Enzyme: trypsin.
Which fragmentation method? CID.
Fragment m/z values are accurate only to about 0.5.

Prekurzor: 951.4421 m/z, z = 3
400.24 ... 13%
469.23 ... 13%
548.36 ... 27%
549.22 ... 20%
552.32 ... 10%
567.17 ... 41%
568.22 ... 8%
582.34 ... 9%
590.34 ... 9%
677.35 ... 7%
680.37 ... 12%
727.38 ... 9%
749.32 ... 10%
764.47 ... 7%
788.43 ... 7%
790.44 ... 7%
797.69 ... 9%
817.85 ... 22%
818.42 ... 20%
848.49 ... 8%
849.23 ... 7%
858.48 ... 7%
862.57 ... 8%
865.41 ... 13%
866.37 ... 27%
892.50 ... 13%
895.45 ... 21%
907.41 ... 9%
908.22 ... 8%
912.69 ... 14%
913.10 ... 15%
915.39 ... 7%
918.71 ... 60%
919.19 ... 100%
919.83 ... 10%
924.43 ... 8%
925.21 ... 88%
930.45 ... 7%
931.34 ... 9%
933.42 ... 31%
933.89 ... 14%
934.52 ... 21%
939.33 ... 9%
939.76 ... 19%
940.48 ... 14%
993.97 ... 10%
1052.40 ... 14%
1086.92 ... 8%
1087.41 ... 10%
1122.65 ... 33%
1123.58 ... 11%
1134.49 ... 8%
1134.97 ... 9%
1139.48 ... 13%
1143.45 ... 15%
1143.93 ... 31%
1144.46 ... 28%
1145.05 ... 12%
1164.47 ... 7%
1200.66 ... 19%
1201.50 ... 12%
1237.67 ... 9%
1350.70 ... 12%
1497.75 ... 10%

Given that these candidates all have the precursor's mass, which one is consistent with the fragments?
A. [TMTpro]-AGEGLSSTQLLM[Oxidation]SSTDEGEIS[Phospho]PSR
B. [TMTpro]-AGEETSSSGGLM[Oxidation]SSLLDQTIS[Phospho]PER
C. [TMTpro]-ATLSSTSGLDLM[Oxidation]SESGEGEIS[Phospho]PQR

Result: C, [TMTpro]-ATLSSTSGLDLM[Oxidation]SESGEGEIS[Phospho]PQR. Compare the matched b and y ions: 0 for A, 1 for B and 15 for C.

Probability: 0.98
Annotated peaks:
- p-H3PO4+++, 919.19
- y4, 567.17
- b9, 1122.65
- b20++, 1143.93
- y7, 866.37
- y9, 1052.40
- y4-H3PO4, 469.23
- y10, 1139.48
- b6, 865.41
- y3, 400.24
- b11, 1350.70
- y5, 680.37
- b9 13C, 1123.58
- b19++, 1087.41
- b17++, 993.97
- b12, 1497.75
- b12++, 749.32
- y5-H3PO4, 582.34
- b10, 1237.67
- b3, 590.34
- b20-H2O++, 1134.49
- y4 13C, 568.22
- a7, 924.43
- b4, 677.35
- b5, 764.47